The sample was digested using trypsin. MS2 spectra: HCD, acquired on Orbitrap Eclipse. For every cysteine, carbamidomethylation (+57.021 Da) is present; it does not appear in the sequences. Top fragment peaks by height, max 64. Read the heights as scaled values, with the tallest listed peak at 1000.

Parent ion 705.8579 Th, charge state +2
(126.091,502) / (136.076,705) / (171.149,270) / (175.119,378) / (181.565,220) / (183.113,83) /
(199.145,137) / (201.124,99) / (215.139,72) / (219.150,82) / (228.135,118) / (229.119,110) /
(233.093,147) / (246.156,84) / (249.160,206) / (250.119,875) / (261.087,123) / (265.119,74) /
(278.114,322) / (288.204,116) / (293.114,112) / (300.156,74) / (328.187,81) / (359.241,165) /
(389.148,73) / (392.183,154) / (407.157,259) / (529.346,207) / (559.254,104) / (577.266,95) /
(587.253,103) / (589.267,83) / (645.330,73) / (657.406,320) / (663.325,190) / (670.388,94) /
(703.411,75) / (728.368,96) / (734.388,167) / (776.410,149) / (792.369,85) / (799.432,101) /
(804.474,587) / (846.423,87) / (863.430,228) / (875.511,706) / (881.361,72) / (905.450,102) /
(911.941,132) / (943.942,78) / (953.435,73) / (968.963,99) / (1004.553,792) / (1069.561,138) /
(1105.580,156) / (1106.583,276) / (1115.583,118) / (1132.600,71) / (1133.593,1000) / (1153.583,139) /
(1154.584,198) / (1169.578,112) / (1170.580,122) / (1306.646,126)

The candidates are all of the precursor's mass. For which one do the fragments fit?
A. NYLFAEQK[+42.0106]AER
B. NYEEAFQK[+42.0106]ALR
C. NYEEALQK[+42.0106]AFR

B, sequence NYEEAFQK[+42.0106]ALR. The b and y ion matches total 3 for A, 11 for B and 7 for C.

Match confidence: almost certain, 99%
Identified fragments:
175.119 y1
288.204 y2
359.241 y3
529.346 y4
657.406 y5
804.474 y6
875.511 y7
1004.553 y8
1133.593 y9
278.114 b2
407.157 b3
1115.583 y9-H2O
261.087 b2-NH3
389.148 b3-H2O
250.119 a2
265.119 internal YE-CO
293.114 internal YE
126.091 immonium K(ac)-NH3
136.076 immonium Y